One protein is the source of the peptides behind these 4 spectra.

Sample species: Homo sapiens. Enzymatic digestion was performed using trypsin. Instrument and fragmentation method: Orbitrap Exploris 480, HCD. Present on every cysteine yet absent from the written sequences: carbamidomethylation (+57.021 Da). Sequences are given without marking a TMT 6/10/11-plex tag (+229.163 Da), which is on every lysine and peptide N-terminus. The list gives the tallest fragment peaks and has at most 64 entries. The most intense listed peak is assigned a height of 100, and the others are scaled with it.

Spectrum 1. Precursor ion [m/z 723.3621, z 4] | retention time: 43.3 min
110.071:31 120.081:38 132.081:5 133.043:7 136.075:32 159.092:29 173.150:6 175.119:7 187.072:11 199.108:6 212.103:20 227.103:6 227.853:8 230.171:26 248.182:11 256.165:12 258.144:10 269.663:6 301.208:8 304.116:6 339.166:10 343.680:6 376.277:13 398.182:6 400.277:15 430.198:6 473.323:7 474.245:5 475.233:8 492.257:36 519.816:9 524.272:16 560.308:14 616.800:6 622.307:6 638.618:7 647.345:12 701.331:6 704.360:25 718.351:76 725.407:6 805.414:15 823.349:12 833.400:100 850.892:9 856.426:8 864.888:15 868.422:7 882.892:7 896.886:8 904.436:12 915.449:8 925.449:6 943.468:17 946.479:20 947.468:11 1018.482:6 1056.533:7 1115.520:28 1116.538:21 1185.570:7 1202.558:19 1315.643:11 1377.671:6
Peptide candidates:
1) AVCSGEITDSAGVVLSPNWPEPYGR, 0.99
Peak assignments: 133.043 [imm C(cam)], 136.075 [imm Y], 159.092 [imm W], 175.119 [y1], 187.072 [int. GE], 199.108 [int. PE-CO], 212.103 [int. PN], 227.103 [int. PE], 230.171 [whole tag], 256.165 [int. GVV], 301.208 [b1], 304.116 [int. TDS], 398.182 [int. PNW], 400.277 [b2], 474.245 [y4-H2O], 475.233 [y4-NH3], 492.257 [y4], 560.308 [b3], 647.345 [b4], 701.331 [y6-NH3], 704.360 [b5], 718.351 [y6], 805.414 [a6], 833.400 [b6], 856.426 [y16-NH3^2], 904.436 [y7], 946.479 [b7], 1018.482 [y8], 1115.520 [y9], 1202.558 [y10], 1315.643 [y11], 1377.671 [b12]

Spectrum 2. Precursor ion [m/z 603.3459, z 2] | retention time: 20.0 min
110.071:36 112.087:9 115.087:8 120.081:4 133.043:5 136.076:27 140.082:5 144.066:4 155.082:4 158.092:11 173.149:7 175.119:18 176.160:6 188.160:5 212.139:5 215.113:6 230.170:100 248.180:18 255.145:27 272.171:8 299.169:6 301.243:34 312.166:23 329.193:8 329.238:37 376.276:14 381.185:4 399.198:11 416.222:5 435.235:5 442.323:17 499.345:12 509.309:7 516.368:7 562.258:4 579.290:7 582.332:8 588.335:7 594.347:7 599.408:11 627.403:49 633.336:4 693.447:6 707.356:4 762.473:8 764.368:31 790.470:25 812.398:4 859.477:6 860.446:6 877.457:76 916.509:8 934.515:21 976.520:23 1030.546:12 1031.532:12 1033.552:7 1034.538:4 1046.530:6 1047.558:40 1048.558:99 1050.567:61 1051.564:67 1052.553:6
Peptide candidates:
1) VLGQYSGPR, 0.99
Peak assignments: 112.087 [imm R-NH3], 136.076 [imm Y], 155.082 [int. GP], 158.092 [y1-NH3], 175.119 [y1], 230.170 [whole tag], 255.145 [y2-NH3], 272.171 [y2], 299.169 [int. LGQ], 301.243 [a1], 312.166 [y3-NH3], 329.193 [y3], 329.238 [b1], 399.198 [y4-NH3], 416.222 [y4], 442.323 [b2], 499.345 [b3], 562.258 [y5-NH3], 579.290 [y5], 594.347 [prec-H2O^2], 599.408 [a4], 627.403 [b4], 707.356 [y6], 762.473 [a5], 764.368 [y7], 790.470 [b5], 859.477 [b6-H2O], 877.457 [y8], 916.509 [b7-H2O], 934.515 [b7]

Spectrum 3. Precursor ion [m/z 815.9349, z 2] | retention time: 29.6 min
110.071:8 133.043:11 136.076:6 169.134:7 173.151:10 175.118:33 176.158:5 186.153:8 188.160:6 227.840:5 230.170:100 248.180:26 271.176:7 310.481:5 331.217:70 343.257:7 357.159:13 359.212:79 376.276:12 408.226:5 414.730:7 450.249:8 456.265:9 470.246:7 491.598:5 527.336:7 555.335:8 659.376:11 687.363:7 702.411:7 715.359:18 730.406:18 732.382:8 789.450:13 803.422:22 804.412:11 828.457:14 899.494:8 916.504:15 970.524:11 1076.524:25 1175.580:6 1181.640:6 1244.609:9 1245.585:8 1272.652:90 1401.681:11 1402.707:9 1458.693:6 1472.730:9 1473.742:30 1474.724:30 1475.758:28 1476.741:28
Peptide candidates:
1) EPVCIAACGGVIR, 0.99
Peak assignments: 133.043 [imm C(cam)], 175.118 [y1], 230.170 [whole tag], 271.176 [y2-NH3], 331.217 [a1], 357.159 [int. PVC], 359.212 [b1], 450.249 [y9-NH3^2], 456.265 [b2], 470.246 [int. PVCI], 527.336 [a3], 555.335 [b3], 715.359 [b4], 732.382 [y7], 803.422 [y8], 828.457 [b5], 899.494 [b6], 916.504 [y9], 970.524 [b7], 1076.524 [y10], 1244.609 [b10], 1272.652 [y12]

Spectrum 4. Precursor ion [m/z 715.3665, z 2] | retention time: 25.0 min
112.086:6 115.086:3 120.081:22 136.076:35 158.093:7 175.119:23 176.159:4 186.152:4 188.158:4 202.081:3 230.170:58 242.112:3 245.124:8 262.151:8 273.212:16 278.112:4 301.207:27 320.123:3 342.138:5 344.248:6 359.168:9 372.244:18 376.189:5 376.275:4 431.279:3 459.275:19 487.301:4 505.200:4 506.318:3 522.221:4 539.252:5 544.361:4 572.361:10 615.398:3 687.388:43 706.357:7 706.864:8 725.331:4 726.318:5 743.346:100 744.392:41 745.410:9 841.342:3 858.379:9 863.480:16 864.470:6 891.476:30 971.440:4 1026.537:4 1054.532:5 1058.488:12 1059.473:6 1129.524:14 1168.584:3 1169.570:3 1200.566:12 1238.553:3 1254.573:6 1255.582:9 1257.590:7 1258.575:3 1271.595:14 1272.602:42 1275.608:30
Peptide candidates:
1) AASLDGFYNSR, 0.99
Peak assignments: 112.086 [imm R-NH3], 120.081 [imm F], 136.076 [imm Y], 158.093 [y1-NH3], 175.119 [y1], 202.081 [int. NS], 230.170 [whole tag], 245.124 [y2-NH3], 262.151 [y2], 273.212 [a1], 278.112 [int. YN], 301.207 [b1], 320.123 [int. DGF], 344.248 [a2], 359.168 [y3-NH3], 372.244 [b2], 376.189 [y3], 431.279 [a3], 459.275 [b3], 539.252 [y4], 544.361 [a4], 572.361 [b4], 687.388 [b5], 706.357 [prec-H2O^2], 706.864 [prec-H2O^2 iso1], 725.331 [y6-H2O], 726.318 [y6-NH3], 743.346 [y6], 841.342 [y7-NH3], 858.379 [y7], 863.480 [a7], 891.476 [b7], 1026.537 [a8], 1054.532 [b8], 1058.488 [y9], 1129.524 [y10], 1168.584 [b9]

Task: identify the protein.
Seizure protein 6 homolog (SEZ6, Q53EL9).

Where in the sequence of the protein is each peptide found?
EPVCIAACGGVIR (409-421), AVCSGEITDSAGVVLSPNWPEPYGR (591-615), VLGQYSGPR (658-666), AASLDGFYNSR (897-907).

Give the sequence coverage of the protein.
58/994 residues (6%).